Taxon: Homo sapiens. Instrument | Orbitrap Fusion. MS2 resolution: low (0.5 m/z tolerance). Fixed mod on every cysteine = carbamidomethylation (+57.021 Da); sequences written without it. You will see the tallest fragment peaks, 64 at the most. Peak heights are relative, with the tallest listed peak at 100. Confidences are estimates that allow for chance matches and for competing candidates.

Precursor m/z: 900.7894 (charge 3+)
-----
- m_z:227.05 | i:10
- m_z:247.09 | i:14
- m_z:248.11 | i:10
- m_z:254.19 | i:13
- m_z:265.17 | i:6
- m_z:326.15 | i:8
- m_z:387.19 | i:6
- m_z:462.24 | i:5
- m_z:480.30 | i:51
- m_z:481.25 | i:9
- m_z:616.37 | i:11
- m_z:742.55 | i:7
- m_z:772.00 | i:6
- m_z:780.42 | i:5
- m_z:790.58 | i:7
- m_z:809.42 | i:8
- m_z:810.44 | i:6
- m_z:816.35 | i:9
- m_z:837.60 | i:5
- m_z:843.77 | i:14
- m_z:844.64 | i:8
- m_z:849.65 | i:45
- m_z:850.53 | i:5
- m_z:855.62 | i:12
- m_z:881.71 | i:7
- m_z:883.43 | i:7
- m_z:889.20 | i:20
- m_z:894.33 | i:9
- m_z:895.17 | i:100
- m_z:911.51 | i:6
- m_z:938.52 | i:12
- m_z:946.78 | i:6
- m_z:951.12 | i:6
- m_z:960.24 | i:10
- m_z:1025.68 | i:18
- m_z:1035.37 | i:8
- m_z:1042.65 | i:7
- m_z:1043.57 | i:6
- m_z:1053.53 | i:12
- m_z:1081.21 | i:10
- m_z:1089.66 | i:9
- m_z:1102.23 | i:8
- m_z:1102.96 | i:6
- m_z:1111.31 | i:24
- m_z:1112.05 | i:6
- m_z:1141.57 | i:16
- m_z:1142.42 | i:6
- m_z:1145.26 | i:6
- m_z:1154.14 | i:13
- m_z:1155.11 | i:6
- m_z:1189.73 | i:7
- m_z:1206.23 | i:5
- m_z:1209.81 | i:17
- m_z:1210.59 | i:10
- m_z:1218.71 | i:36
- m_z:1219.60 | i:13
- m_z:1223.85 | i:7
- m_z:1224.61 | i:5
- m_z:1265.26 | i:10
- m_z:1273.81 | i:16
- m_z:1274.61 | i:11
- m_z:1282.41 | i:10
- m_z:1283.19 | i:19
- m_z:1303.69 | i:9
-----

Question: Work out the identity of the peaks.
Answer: 254.19 [y2 +VK(+8)]; 480.30 [y4 +PE]; 616.37 [y5 +K(+8)]; 809.42 [y7 +GK(+8)]; 938.52 [y8 +E]; 1053.53 [y9 +D]; 1189.73 [y10 +K(+8)]; 1303.69 [y11 +N]; 780.42 [y13 2+ +QQ]; 960.24 [y16 2+ +ETE]; 1025.68 [y17 2+ +M]; 1089.66 [y18 2+ +Q]; 1154.14 [y19 2+ +E]; 1218.71 [y20 2+ +E]; 1282.41 [y21 2+ +Q]; 855.62 [y21 3+]; 265.17 [b2 +K(+8)Q]; 326.15 [b5 2+ +EEQ]; 911.51 [b7 +ME]; 1141.57 [b9 +TE]; 1111.31 [b18 2+]; 849.65 [b21 3+ +PEV]; 462.24 [y4-H2O]; 951.12 [y16-H2O 2+]; 1209.81 [y20-H2O 2+]; 247.09 [b2-H2O]; 894.33 [b7-NH3]; 883.43 [a7]; 816.35 [b20 3+ or b13-NH3 2+]; 1273.81 [b21 2+ or y21-H2O 2+]; 481.25 [y4 13C]; 1142.42 [b9 13C]

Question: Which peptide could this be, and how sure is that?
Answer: K(+8)QEEQMETEQQNK(+8)DEGK(+8)K(+8)PEVK(+8) (99%)